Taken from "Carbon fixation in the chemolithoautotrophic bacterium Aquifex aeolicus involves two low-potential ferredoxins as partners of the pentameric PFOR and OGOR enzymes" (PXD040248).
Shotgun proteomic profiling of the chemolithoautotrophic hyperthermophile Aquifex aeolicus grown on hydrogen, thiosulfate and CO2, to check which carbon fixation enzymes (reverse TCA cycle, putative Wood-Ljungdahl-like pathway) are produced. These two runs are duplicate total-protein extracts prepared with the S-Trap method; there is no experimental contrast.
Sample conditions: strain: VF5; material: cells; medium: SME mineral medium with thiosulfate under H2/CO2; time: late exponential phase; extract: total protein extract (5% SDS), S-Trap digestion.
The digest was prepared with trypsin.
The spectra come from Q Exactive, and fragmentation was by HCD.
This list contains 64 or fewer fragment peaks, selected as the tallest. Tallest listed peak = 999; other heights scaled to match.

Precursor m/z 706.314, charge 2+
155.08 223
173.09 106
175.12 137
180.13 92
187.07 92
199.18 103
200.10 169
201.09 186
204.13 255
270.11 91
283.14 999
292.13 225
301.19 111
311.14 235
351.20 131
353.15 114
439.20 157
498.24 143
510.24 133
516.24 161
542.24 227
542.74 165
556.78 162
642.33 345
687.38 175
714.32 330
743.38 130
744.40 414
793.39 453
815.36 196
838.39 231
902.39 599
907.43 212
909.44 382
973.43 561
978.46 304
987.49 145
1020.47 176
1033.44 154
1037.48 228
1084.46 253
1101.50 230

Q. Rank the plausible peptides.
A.
1. FYQASTSEM(ox)FGK, secure

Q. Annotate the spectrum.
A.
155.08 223 unassigned
173.09 106 unassigned
175.12 137 unassigned
180.13 92 unassigned
187.07 92 unassigned
199.18 103 unassigned
200.10 169 internal QA
201.09 186 unassigned
204.13 255 y_2
270.11 91 unassigned
283.14 999 a_2
292.13 225 internal YQ
301.19 111 unassigned
311.14 235 b_2
351.20 131 y_3
353.15 114 unassigned
439.20 157 b_3
498.24 143 y_4
510.24 133 b_4
516.24 161 unassigned
542.24 227 y_10-H2O++
542.74 165 y_10-NH3++
556.78 162 unassigned
642.33 345 unassigned
687.38 175 unassigned
714.32 330 y_6
743.38 130 unassigned
744.40 414 unassigned
793.39 453 unassigned
815.36 196 y_7
838.39 231 unassigned
902.39 599 y_8
907.43 212 unassigned
909.44 382 y_9-CH4SO
973.43 561 y_9
978.46 304 unassigned
987.49 145 unassigned
1020.47 176 unassigned
1033.44 154 unassigned
1037.48 228 unassigned
1084.46 253 y_10-NH3
1101.50 230 y_10